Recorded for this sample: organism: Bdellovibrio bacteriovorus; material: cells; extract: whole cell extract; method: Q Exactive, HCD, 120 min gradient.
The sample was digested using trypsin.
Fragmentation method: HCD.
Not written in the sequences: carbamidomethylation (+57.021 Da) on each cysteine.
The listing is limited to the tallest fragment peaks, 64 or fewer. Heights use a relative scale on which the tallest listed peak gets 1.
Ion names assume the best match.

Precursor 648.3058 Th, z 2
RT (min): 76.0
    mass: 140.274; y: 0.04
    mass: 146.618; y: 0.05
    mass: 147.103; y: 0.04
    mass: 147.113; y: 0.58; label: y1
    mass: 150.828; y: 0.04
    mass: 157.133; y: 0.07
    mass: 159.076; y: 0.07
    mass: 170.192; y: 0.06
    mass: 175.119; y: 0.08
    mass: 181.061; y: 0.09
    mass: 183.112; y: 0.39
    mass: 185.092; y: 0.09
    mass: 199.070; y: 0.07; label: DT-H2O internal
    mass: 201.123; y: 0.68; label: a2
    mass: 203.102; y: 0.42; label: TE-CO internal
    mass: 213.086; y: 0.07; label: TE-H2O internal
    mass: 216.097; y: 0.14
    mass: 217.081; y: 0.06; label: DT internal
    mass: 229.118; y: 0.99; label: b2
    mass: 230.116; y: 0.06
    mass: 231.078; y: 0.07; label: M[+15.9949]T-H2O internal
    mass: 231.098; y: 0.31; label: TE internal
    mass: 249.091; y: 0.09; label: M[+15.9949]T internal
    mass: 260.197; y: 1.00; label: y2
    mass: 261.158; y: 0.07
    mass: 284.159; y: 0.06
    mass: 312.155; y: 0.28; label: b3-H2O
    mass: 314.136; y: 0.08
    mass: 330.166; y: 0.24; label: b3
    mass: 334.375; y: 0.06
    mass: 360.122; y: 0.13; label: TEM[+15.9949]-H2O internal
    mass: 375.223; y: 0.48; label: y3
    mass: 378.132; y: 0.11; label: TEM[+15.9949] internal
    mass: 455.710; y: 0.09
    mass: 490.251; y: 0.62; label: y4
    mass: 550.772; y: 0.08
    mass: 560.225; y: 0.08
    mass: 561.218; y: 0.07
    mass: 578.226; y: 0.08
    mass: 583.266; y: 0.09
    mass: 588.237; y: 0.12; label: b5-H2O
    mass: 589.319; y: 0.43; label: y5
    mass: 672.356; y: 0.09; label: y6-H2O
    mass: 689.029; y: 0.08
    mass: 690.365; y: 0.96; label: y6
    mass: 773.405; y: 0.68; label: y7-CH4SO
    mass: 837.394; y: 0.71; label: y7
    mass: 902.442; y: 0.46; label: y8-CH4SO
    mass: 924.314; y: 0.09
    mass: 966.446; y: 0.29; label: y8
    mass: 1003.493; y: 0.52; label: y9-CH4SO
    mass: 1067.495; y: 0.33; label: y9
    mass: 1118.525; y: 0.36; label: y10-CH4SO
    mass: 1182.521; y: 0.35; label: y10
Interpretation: LDTEM[+15.9949]TVDDLK (prob. 99%)
Elemental formula: C53H90N12O23S
Error: +0.6 ppm
Share of listed intensity explained: 84%
Bonds covered: 10 of 10
From protein: Pyruvate, phosphate dikinase (AZI86_18075, A0A150WF54)
Location: 186-196
Organism: Bdellovibrio bacteriovorus
Neutral mass: 1294.597 Da
Stretches of unproven order: none